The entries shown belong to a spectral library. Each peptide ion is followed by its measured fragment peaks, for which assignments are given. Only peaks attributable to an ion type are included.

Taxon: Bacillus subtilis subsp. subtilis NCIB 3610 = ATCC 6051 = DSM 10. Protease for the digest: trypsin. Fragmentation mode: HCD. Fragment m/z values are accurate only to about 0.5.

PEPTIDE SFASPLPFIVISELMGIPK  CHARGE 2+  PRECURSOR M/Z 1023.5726
- 207.14 749 "a2"
- 235.14 999 "b2"
- 244.21 998 "y2"
- 306.13 754 "b3"
- 357.18 103 "y3"
- 365.18 98 "a4"
- 375.17 317 "b4-H2O"
- 393.16 396 "b4"
- 394.21 120 "b4 iso1"
- 414.24 184 "y4"
- 472.18 261 "b5-H2O"
- 490.15 247 "b5"
- 491.19 101 "b5 iso1"
- 545.23 117 "y5"
- 575.20 112 "a6"
- 585.25 268 "b6-H2O"
- 603.20 248 "b6"
- 658.27 134 "y6"
- 722.88 478 "y13²⁺"
- 787.33 161 "y7"
- 874.38 278 "y8"
- 987.47 233 "y9"
- 1031.56 95 "a10"
- 1086.53 258 "y10"
- 1199.67 148 "y11"
Estimated probability: 99%

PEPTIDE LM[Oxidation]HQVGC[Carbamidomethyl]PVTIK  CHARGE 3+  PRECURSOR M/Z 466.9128
- 260.24 164 "y2"
- 263.82 134 "b4²⁺"
- 279.32 327 "y5²⁺"
- 341.84 119 "b6²⁺"
- 361.25 452 "y3"
- 362.30 79 "y3 iso1"
- 398.16 185 "b3"
- 421.89 106 "b7²⁺"
- 460.21 160 "y4"
- 526.15 270 "b4"
- 527.24 80 "b4 iso1"
- 539.23 68 "y5-H2O"
- 557.29 999 "y5"
- 558.23 303 "y5 iso1"
- 570.20 107 "b10²⁺ or y10²⁺"
- 625.28 137 "b5"
- 643.45 80 "y11²⁺"
- 682.25 153 "b6"
- 717.30 113 "y6"
- 842.30 83 "b7"
Estimated probability: 99%